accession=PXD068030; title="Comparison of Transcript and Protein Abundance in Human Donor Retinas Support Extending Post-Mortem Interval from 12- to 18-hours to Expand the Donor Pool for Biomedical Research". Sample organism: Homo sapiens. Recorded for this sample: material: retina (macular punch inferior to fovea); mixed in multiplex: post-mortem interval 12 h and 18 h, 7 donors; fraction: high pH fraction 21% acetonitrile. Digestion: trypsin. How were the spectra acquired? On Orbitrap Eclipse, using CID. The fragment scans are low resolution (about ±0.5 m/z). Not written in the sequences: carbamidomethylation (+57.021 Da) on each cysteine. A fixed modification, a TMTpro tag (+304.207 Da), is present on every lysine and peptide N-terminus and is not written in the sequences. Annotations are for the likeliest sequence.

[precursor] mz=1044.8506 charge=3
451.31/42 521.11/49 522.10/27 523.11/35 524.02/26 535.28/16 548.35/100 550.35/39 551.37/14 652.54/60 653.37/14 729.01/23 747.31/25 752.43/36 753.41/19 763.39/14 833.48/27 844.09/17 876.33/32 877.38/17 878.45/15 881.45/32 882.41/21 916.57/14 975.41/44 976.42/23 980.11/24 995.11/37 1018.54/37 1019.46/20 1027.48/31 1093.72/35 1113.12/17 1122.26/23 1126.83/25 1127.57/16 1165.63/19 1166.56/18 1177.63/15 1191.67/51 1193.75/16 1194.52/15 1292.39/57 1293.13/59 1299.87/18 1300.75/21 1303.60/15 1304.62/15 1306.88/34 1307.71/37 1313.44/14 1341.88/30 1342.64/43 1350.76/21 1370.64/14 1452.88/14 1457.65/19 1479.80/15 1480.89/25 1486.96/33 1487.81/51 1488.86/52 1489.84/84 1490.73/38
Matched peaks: 451.31: y1, 550.35: y2, 752.43: y4, 881.45: y5, 1018.54: y6, 1165.63: y7, 729.01: y10²⁺, 980.11: y14²⁺, 1193.75: y18²⁺, 1299.87: y20²⁺, 535.28: b2, 747.31: b4, 876.33: b5, 975.41: b6, 1303.60: b9, 1126.83: b17²⁺, 1292.39: b20²⁺, 1341.88: b21²⁺, 551.37: y2 iso1, 753.41: y4 iso1, 877.38: b5 iso1, 976.42: b6 iso1, 1019.46: y6 iso1, 1304.62: b9 iso1
Possible sequences:
1) ETPDEVAQEMIESGFFHESDVK [0.99]
Chemical formula: C125[13C]14H212N28[15N]4O47S | Calculated monoisotopic mass: 3131.5254 Da | Precursor error: +1.4 ppm | Intensity explained: 34% | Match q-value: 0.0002 | Protein: Serine/threonine-protein kinase WNK2 (WNK2, Q9Y3S1) | Position in protein: 505-526 | Organism: Homo sapiens | Measured neutral mass: 3131.530 Da